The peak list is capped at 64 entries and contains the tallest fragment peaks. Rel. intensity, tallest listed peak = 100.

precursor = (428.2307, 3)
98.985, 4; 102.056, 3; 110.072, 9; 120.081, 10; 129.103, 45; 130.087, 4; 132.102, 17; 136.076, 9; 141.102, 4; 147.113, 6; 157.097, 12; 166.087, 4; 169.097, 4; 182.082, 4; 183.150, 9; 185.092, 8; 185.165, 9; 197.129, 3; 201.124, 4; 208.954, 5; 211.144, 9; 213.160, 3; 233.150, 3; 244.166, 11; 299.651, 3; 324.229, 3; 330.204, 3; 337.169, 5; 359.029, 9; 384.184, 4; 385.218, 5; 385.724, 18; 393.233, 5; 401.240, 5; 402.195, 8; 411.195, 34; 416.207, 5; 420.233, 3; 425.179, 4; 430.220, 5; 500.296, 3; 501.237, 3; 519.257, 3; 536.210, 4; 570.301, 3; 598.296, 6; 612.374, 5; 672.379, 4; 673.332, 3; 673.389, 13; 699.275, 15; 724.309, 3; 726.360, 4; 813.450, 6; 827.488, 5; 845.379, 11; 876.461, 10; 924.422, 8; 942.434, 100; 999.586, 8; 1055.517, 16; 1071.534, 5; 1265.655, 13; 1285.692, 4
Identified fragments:
- y1 +K, 147.113
- y2 +P, 244.166
- y5 +HEY, 673.332
- y5++, 337.169
- y7 +GD, 845.379
- y8 +P, 942.434
- y9 +L, 1055.517
- b8, 876.461
- y1-H2O, 129.103
- y1-NH3, 130.087
- y8-H2O, 924.422
- y9-H2O++, 519.257
- b2-NH3, 211.144
- b3-NH3, 324.229
- b8-NH3++, 430.220
- int(PGDHE), 536.210
- int(PGDHEY), 699.275
- imm(E), 102.056
- imm(H), 110.072
- imm(Y), 136.076
Interpretation: KVLPGDHEYPK, 0.99
Mods: none; Theoretical neutral mass: 1281.6717 Da; Precursor error: -1.1 ppm; Cleavages seen: 7 of 10; Protein: Trafficking protein particle complex subunit 11 (TRAPPC11, Q7Z392); Protein positions: 54-64; Species: Homo sapiens; Precursor neutral mass: 1281.670 Da; Stretches of unproven order: K1-V2, G5-D6, H7-E8

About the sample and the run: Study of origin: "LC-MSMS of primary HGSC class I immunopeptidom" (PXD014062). The sample under study is from Homo sapiens. Experimental condition: material: ovarian tumor tissue; clinical group: high-grade serous ovarian carcinoma; extract: MHC class I immunoprecipitated peptides (W6/32). No digest: the peptides were measured without adding a protease. Source instrument: Q Exactive HF.